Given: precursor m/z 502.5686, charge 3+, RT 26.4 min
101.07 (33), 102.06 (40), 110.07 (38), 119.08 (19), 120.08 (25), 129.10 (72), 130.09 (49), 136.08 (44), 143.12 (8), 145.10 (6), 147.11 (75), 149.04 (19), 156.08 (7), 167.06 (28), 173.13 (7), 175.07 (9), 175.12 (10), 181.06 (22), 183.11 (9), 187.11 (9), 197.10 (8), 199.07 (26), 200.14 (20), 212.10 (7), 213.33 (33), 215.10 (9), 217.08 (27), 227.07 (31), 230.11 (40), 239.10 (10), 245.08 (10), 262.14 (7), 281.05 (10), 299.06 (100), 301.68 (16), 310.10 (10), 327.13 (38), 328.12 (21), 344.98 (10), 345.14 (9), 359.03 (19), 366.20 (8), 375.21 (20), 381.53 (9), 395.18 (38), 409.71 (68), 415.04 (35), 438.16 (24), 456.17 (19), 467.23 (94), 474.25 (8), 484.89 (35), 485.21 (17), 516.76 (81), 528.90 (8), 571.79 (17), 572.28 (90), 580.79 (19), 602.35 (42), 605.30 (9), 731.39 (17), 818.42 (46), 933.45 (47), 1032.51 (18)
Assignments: 101.07 -> imm. Q; 102.06 -> a1; 129.10 -> y1-H2O; 130.09 -> y1-NH3; 147.11 -> y1; 187.11 -> internal VD-CO; 212.10 -> internal TQ-H2O; 215.10 -> internal VD; 217.08 -> a2; 227.07 -> b2-H2O; 230.11 -> internal TQ; 245.08 -> b2; 301.68 -> y5(2+); 327.13 -> internal DTQ-H2O; 328.12 -> b3-H2O; 345.14 -> internal DTQ; 366.20 -> y6(2+); 375.21 -> y3; 409.71 -> y7(2+); 456.17 -> b4-H2O; 467.23 -> y8(2+); 516.76 -> y9(2+); 571.79 -> y10-H2O(2+); 572.28 -> y10-NH3(2+); 580.79 -> y10(2+); 602.35 -> y5; 731.39 -> y6; 818.42 -> y7; 933.45 -> y8; 1032.51 -> y9
Candidates, best first:
1. EDTQVDSEARPMK, very high, 99%
Modified residues: none
Chemical formula: C60H100N18O25S
Source protein: Neural cell adhesion molecule L1 (L1cam, P11627)
Position in protein: 1160-1172
Protein's organism: Mus musculus
Precursor neutral mass: 1504.684 Da
Residues whose order the peaks leave open: E1-D2, A9-R10, P11-M12

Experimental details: The sample comes from Mus musculus. The peptides come from proteins digested with trypsin. Recorded with HCD fragmentation (instrument: Q Exactive HF).